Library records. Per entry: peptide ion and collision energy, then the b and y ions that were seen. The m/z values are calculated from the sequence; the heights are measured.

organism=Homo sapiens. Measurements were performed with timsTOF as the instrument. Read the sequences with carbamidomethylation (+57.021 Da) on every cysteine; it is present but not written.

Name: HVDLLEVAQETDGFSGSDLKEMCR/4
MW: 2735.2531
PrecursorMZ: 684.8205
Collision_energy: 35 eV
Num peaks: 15
335.150 35 y_2
465.246 58 b_4
578.330 28 b_5
591.766 65 y_10(2+)
693.811 94 y_12(2+)
707.372 17 b_6
751.324 100 y_13(2+)
801.848 6 y_14(2+)
806.441 26 b_7
866.369 57 y_15(2+)
877.478 16 b_8
965.917 36 y_17(2+)
1038.471 35 y_8
1079.973 30 y_19(2+)
1095.492 34 y_9

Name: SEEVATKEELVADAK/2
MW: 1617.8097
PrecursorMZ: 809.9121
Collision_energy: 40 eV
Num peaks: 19
218.150 76 y_2
333.177 69 y_3
346.124 100 b_3
404.214 86 y_4
445.193 68 b_4
503.282 66 y_5
516.230 87 b_5
616.366 77 y_6
617.278 42 b_6
745.409 89 y_7
874.415 38 b_8
874.452 38 y_8
1002.547 60 y_9
1003.458 83 b_9
1103.594 67 y_10
1116.542 69 b_10
1174.631 100 y_11
1215.610 49 b_11
1286.647 34 b_12

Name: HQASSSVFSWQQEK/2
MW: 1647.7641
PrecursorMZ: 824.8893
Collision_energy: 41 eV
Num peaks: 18
266.125 77 b_2
276.155 76 y_2
337.162 71 b_3
404.214 67 y_3
424.194 24 b_4
511.226 45 b_5
532.273 76 y_4
598.258 66 b_6
697.326 100 b_7
718.352 34 y_5
805.384 76 y_6
844.395 43 b_8
931.427 8 b_9
952.452 51 y_7
1117.506 41 b_10
1138.553 58 y_9
1225.585 39 y_10
1245.565 50 b_11